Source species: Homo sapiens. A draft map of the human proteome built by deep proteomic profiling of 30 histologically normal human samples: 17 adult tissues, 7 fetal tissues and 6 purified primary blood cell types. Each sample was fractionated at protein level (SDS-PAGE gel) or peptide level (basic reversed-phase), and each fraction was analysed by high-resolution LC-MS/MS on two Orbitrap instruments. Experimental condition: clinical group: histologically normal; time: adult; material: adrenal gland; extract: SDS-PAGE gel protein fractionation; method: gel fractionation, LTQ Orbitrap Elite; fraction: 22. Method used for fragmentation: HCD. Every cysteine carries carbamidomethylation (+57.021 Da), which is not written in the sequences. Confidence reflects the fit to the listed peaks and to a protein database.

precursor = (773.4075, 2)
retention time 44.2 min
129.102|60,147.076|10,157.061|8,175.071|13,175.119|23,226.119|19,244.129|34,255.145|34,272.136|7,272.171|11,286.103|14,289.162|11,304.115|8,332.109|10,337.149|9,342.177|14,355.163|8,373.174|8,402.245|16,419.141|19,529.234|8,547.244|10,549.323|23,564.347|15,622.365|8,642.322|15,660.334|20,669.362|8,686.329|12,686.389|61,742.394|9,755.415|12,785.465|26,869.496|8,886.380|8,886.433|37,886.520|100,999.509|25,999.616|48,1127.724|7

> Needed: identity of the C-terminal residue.
R (arginine).

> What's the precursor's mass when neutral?
First m/z − 1.00728, then × 2: 1544.800 Da.

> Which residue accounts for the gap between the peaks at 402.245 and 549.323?
Gap 147.078: phenylalanine (F), residue mass 147.068.

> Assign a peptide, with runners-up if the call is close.
SSEDKITVHFINR - 0.99

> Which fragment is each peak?
y1 175.119 | y2 289.162 | y3 402.245 | y4 549.323 | b2 175.071 | b3 304.115 | b4 419.141 | b5 547.244 | y2-NH3 272.136 | b2-H2O 157.061 | b3-H2O 286.103 | a2 147.076 | internal SED 332.109 | internal EDK-H2O 355.163 | internal EDK 373.174

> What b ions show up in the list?
b2, b3, b4 and b5.

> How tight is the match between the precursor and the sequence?
The mass error is +3.7 ppm, as the calculated m/z is 773.4046.